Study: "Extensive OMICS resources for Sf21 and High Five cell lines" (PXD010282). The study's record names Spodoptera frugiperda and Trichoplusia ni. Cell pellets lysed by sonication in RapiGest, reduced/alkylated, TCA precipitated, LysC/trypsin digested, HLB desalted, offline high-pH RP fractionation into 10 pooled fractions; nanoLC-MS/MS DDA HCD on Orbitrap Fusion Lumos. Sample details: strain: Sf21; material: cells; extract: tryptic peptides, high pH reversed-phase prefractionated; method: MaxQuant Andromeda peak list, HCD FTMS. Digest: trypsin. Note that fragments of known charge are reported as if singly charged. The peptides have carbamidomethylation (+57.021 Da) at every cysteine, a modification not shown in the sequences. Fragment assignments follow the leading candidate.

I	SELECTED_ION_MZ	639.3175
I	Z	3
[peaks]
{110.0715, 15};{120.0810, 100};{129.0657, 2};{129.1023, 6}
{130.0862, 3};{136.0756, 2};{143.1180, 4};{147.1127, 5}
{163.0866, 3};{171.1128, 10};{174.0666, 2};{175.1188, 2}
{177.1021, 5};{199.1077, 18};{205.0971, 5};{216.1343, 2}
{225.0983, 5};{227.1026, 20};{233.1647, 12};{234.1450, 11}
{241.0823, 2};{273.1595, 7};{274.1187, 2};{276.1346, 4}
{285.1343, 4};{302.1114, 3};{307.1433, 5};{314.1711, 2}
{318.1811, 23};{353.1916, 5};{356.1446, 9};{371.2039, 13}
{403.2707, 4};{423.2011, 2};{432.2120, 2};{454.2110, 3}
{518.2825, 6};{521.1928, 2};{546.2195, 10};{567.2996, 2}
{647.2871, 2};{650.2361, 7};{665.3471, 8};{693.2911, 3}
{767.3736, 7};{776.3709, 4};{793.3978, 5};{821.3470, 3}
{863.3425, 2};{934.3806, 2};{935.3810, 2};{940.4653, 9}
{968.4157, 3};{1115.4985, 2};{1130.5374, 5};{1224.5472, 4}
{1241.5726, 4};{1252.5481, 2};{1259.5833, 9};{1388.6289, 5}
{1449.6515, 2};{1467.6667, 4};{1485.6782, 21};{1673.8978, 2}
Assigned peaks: 147.1127 y1 +K; 234.1450 y2 +S; 371.2039 y3 +H; 665.3471 y5 +FF; 793.3978 y6 +Q; 940.4653 y7 +F; 1130.5374 y8 +W[+3.9949]; 1259.5833 y9 +E; 1388.6289 y10 +E; 1485.6782 y11 +P; 171.1128 b2 +LG; 318.1811 b3 +F; 129.1023 y1-H2O; 130.0862 y1-NH3; 216.1343 y2-H2O; 353.1916 y3-H2O; 177.1021 y3-H2O^2; 776.3709 y6-NH3; 1241.5726 y9-H2O; 1467.6667 y11-H2O; 143.1180 a2; 199.1077 internal-PE-CO; 205.0971 internal-GF; 225.0983 internal-HS; 227.1026 internal-PE; 276.1346 internal-FQ; 285.1343 internal-FH; 356.1446 internal-PEE; 423.2011 internal-FQF; 546.2195 internal-PEEW[+3.9949]; 693.2911 internal-PEEW[+3.9949]F; 821.3470 internal-PEEW[+3.9949]FQ; 110.0715 Imm-H; 120.0810 Imm-F
Candidates:
1) LGFIPEEW[+3.9949]FQFFHSK [possible, 45%]
2) LGFLPEEW[+3.9949]FQFFHSK [possible, 45%]
These differ only by I and L, which have the same mass.
Precursor neutral mass: 1914.931 Da